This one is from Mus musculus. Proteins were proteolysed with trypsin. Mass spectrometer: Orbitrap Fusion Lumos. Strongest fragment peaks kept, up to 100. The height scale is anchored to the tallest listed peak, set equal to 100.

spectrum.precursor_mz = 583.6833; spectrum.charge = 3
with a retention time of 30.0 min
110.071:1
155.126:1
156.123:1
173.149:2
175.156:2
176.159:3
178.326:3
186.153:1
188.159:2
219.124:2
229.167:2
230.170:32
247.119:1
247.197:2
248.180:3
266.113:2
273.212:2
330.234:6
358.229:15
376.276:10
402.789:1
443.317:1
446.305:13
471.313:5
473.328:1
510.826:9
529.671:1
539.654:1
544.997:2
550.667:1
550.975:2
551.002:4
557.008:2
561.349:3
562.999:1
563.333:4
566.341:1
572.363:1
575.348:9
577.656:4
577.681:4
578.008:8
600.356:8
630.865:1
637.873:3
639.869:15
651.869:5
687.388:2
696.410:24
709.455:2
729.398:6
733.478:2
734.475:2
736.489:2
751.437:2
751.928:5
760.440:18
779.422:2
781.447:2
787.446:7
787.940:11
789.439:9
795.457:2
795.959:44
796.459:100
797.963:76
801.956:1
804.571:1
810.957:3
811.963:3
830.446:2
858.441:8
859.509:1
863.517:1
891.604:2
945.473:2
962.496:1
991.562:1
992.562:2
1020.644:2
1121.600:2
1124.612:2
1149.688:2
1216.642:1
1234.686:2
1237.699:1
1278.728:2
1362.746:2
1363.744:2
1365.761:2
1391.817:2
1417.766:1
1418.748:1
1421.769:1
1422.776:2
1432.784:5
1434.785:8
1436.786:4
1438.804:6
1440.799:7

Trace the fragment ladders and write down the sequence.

Converting the precursor at m/z 583.6833 (3+) to neutral mass gives 1748.028 Da.

y ladder from the C-terminus, baseline water + proton = 19.018:
y1 376.276: +357.258 = K(+229.16)
y3 804.571: +428.295 = a gap that may be A + K(+229.16) (this step gives no order)
y4 891.604: +87.033 = S
y5 1020.644: +129.040 = E
y6 1149.688: +129.044 = E
y7 1278.728: +129.040 = E
y8 1391.817: +113.089 = L/I
Intact peptide (MH+) less the final y ion: 357.22 = Q with the terminal +229.16

With a proton (1.007) as the starting point, the b ladder from the N-terminus reads:
b1 358.229: +357.222 = Q with the terminal +229.16
b2 471.313: +113.084 = L/I
b3 600.356: +129.043 = E
b4 729.398: +129.042 = E
b5 858.441: +129.043 = E
b6 945.473: +87.032 = S
(MH+ - H2O) less the final b ion: 785.55 = residues left unassigned

What the steps support is (tmt)-QLEEES[428.295]K(tmt); they leave the rest open. Each L may be isoleucine.

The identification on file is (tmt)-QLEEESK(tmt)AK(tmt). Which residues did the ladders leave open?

428.295 = K(tmt)A (calculated 428.295)
Total: 1748.029 Da calculated, 1748.028 Da from the precursor.

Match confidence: confident
Annotation: cleaved tag (230.170), y8++ (696.410), b1 (358.229), y7++ (639.869), y4++ (446.305), y1 (376.276), y5++ (510.826), y6++ (575.348), p-NH3+++ (578.008), b5 (858.441), b3 (600.356), a1 (330.234), b4 (729.398), b2 (471.313), b7++ (651.869), p-H2O+++ (577.681), b8++ (687.388), y6 (1149.688), y4 (891.604), b6 (945.473), a5 (830.446), y5 (1020.644), y8 (1391.817), y7 (1278.728), a2 (443.317), y3 (804.571), y3++ (402.789), y7-H2O++ (630.865), y6-H2O++ (566.341), a3 (572.363)